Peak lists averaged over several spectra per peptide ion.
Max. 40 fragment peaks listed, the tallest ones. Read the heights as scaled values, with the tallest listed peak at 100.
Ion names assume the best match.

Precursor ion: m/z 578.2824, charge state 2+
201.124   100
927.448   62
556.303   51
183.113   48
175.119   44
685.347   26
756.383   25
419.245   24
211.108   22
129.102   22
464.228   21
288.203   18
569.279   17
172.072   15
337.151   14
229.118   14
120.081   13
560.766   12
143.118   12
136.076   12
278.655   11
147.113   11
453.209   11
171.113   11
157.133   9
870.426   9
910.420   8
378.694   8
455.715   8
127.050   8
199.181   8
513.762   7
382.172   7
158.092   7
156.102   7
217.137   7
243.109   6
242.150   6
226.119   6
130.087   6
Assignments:
175.119  y1
288.203  y2
419.245  y3
556.303  y4
685.347  y5
756.383  y6
378.694  y6++
870.426  y7
927.448  y8
464.228  y8++
513.762  y9++
229.118  b2
158.092  y1-NH3
910.420  y8-NH3
455.715  y8-NH3++
211.108  b2-H2O
382.172  b4-H2O
453.209  b5-H2O
201.124  a2
569.279  prec-H2O++
172.072  int. GN
243.109  int. GNA
Top hit: EVGNAEHMLR
Conf.: 99%
Mods: none; Formula: C47H78N16O16S; Cleavages seen: 9 of 9; Protein: Large ribosomal subunit protein uL2 (rplB, P60422)

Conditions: The sample originates from Escherichia coli. For these spectra the fragmentation method was HCD.